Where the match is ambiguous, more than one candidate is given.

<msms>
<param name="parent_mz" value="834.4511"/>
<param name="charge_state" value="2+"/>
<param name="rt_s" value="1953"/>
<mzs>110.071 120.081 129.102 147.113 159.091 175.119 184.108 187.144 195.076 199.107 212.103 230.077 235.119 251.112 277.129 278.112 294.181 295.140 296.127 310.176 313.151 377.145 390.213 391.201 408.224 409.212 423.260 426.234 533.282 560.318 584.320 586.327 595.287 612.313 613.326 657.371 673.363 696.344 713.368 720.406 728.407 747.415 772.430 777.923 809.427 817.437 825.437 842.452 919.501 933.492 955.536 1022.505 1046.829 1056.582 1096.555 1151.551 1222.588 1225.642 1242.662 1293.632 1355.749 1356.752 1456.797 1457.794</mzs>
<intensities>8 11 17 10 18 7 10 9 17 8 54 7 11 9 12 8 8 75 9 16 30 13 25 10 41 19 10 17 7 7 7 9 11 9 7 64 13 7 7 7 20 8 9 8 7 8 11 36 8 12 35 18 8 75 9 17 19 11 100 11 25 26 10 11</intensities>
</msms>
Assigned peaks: y1 147.113 | y2 310.176 | y3 423.260 | y4 560.318 | y5 657.371 | y6 728.407 | y7 842.452 | y8 955.536 | y9 1056.582 | y10 1242.662 | y11 1355.749 | y12 1456.797 | b2 212.103 | b3 313.151 | b4 426.234 | b5 612.313 | b6 713.368 | y1-H2O 129.102 | y10-NH3 1225.642 | y10-NH3++ 613.326 | b2-NH3 195.076 | b3-H2O 295.140 | b3-NH3 296.127 | b4-H2O 408.224 | b4-NH3 409.212 | b5-NH3 595.287 | a2 184.108 | a5 584.320 | precursor-H2O++ 825.437 | internal PT 199.107 | internal PH 235.119 | H immonium 110.071 | W immonium 159.091 | y11 isotope 1356.752 | y12 isotope 1457.794
Interpretation: NPTLWTLNAPHLYK [0.99]
Chemical formula: C79H118N20O20
Error: +2.7 ppm
Share of listed intensity explained: 74%
Backbone bonds with an ion: 12 of 13
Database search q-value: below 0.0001
Protein: Glycoside hydrolase family 2 sugar binding (Amuc_0290, B2UMS6)
Location: 413-426
Protein's organism: Akkermansia muciniphila
Precursor neutral mass: 1666.888 Da
Order taken from the database: N1-P2

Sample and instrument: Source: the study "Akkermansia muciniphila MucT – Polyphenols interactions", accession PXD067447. The sample comes from Akkermansia muciniphila ATCC BAA-835. Sample conditions: strain: MucT (ATCC BAA-835); material: cells; medium: basal medium; treatment: vehicle control; time: 12 h. Proteins were proteolysed with trypsin. For these measurements the instrument was Orbitrap Exploris 480 and fragmentation was done by HCD.